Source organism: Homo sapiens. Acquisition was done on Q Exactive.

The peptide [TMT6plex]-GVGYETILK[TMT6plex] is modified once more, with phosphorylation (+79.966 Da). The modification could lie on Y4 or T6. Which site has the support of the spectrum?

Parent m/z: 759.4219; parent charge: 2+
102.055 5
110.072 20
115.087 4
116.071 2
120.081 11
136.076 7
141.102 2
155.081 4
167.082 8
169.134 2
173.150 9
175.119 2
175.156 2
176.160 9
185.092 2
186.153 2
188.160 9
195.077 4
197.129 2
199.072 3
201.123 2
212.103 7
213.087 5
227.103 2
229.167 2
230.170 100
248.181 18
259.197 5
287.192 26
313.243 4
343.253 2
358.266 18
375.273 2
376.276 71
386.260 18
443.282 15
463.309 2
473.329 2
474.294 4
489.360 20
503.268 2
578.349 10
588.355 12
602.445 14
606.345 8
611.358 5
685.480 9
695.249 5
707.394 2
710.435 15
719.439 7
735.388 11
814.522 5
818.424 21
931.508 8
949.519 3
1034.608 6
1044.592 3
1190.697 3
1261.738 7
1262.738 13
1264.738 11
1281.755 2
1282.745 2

T6, not Y4, is consistent with b4 at 606.345 and b5 at 735.388. T6 is the modified position, so the peptide reads [TMT6plex]-GVGYET[Phospho]ILK[TMT6plex].

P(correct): 99%
Matched peaks: 102.055 [immonium E]; 136.076 [immonium Y]; 230.170 [intact tag]; 259.197 [a1]; 287.192 [b1]; 358.266 [a2]; 376.276 [y1]; 386.260 [b2]; 443.282 [b3]; 489.360 [y2]; 578.349 [a4]; 602.445 [y3]; 606.345 [b4]; 685.480 [y4-H3PO4]; 707.394 [a5]; 710.435 [parent-H3PO4²⁺]; 735.388 [b5]; 814.522 [y5-H3PO4]; 818.424 [b6-H3PO4]; 931.508 [b7-H3PO4]; 1034.608 [y7-H3PO4]; 1044.592 [b8-H3PO4]